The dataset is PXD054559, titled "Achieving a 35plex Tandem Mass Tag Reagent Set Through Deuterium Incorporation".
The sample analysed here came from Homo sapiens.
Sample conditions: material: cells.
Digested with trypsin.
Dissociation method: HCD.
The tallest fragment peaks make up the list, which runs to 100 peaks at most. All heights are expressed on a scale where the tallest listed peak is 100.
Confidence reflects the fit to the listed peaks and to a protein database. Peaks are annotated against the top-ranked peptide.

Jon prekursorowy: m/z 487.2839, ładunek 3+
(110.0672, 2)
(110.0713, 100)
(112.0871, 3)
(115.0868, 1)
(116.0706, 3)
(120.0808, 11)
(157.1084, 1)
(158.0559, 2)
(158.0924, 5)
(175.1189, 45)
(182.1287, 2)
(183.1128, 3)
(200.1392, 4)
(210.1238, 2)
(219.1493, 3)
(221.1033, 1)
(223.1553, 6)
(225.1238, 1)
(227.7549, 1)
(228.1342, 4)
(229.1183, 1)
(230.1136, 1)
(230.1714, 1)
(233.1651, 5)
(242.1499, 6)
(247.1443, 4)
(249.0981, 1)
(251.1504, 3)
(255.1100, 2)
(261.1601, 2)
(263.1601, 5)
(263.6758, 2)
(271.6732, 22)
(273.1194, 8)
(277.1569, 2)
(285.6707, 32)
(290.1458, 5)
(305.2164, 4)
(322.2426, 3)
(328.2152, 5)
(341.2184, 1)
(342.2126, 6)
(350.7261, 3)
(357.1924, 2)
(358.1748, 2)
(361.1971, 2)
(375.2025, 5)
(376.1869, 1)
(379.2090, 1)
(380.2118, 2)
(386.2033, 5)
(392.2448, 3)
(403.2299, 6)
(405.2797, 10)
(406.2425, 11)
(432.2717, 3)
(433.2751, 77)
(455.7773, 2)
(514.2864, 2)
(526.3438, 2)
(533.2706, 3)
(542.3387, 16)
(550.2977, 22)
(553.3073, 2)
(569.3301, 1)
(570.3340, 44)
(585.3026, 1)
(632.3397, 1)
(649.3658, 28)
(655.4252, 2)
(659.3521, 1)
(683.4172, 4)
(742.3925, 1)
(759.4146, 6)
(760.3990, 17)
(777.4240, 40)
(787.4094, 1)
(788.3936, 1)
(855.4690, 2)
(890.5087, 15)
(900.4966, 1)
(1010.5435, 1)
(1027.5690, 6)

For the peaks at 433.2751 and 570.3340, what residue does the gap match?
The observed gap, 137.0589, agrees with the residue mass of histidine (H), 137.0589.

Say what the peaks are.
175.12 = y1, 290.15 = y2, 403.23 = y3, 550.30 = y4, 649.37 = y5, 777.42 = y6, 890.51 = y7, 1027.57 = y8, 514.29 = y8^2, 433.28 = b1, 570.33 = b2, 285.67 = b2^2, 683.42 = b3, 342.21 = b3^2, 406.24 = b4^2, 455.78 = b5^2, 157.11 = y1-18, 158.09 = y1-17, 273.12 = y2-17, 386.20 = y3-17, 533.27 = y4-17, 632.34 = y5-17, 759.41 = y6-18, 760.40 = y6-17, 380.21 = y6-18^2, 1010.54 = y8-17, 553.31 = b2-17, 277.16 = b2-17^2, 405.28 = a1, 542.34 = a2, 655.43 = a3, 200.14 = int QV-28, 219.15 = int VF-28, 223.16 = int HI-28, 228.13 = int QV, 229.12 = int ID, 233.17 = int FI-28, 242.15 = int IQ, 247.14 = int VF, 251.15 = int HI, 261.16 = int FI, 341.22 = int IQV, 375.20 = int QVF, 376.19 = int FID, 379.21 = int HIQ, 110.07 = imm(H), 112.09 = imm(R-17), 120.08 = imm(F), 305.22 = tag ion

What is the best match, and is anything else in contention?
[TMTpro]-QHIQVFIDR
Confidence in the match: 0.99
Close rivals: -